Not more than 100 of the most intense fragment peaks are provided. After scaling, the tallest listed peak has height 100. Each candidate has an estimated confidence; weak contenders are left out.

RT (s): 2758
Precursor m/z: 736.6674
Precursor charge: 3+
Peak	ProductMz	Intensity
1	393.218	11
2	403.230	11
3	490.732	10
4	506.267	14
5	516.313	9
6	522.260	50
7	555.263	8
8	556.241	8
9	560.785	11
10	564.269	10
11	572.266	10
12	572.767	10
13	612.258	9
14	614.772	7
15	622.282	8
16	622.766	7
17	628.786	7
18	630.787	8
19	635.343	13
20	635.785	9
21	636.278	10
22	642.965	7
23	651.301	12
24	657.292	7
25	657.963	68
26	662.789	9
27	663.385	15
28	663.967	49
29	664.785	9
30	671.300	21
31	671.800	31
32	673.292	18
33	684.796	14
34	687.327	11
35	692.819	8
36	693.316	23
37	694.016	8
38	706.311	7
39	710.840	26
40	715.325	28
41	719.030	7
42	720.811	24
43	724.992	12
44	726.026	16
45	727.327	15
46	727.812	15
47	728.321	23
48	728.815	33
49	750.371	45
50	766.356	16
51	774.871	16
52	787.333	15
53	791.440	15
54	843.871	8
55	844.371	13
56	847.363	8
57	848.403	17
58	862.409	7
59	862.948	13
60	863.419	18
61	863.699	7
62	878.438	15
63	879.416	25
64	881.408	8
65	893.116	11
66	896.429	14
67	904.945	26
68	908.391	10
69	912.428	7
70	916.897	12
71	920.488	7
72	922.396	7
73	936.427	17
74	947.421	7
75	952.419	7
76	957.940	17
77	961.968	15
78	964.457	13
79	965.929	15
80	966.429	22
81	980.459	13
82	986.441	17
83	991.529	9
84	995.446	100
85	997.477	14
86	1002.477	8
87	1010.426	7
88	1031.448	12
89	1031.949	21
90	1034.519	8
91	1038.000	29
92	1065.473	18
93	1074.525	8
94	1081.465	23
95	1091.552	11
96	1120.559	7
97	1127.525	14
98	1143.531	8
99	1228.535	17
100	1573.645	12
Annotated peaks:
- y3 +VM[Oxidation]K, 393.218
- y4 +E, 522.260
- y5 +I, 635.343
- y6 +D, 750.371
- y7 +E, 879.416
- y8 +T, 980.459
- y8^2, 490.732
- y9 +Y, 1143.531
- y9^2, 572.266
- y14^2, 881.408
- y16^2 +PM, 995.446
- y16^3, 663.967
- b8, 936.427
- b9 +E, 1065.473
- b10 +Y, 1228.535
- b13 +TED, 1573.645
- y16-18^2, 986.441
- y9^2 M+1, 572.767
Peptide matches:
- AFPMFDNIEYTEDIEVM[Oxidation]K 99%
PTMs: oxidation on M17; Calculated mass: 2206.9803 Da; Error: +0.1 ppm; Explained intensity: 28%; Cleavages seen: 10 of 17; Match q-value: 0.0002; Protein match: Probable malate:quinone oxidoreductase 2 (mqo2, P65424); Organism: Staphylococcus aureus; Measured neutral mass: 2206.980 Da; Residues the ladder does not order: A1-F2, P3-M4, F5-I8, V16-K18

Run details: The biological material was derived from Staphylococcus aureus. Experimental condition: strain: USA300 JE2; material: cells; medium: tryptic soy agar with 100 mM MgCl2; time: 24 h growth; extract: streptavidin enrichment of probe-labelled proteins. Protein digestion was performed with trypsin. Fragmentation was carried out by CID, with LTQ Orbitrap as the instrument.